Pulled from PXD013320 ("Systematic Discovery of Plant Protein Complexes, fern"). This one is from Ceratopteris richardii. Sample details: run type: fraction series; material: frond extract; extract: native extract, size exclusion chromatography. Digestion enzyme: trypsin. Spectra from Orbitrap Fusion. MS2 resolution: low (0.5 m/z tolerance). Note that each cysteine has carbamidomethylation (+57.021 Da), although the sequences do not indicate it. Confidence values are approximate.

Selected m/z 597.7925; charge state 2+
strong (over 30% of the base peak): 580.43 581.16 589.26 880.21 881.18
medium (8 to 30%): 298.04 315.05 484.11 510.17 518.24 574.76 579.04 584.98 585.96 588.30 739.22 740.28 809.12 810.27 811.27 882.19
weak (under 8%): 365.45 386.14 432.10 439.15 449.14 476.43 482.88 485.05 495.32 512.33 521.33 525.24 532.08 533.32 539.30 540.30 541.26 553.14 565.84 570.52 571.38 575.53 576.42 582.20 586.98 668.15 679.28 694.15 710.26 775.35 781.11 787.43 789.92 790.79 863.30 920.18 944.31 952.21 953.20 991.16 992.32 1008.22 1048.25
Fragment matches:
439.15: y3
510.17: y4
581.16: y5
880.21: y8
315.05: b2
386.14: b3
863.30: y8-NH3
298.04: b2-NH3
484.11: b4-NH3
668.15: b6-NH3
739.22: b7-NH3
485.05: b4-NH3 M+1
582.20: y5 M+1
881.18: y8 M+1
Shortlist:
1. WQADLAAYEK | 0.99
Mods: none | Intensity explained: 42% | Cleavages seen: 5 of 9 | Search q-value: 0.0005 | Protein match: transketolase (KP509_07G039000, A0A8T2UDM8) | Position in protein: 391-400 | Protein's organism: Ceratopteris richardii | Measured neutral mass: 1193.570 Da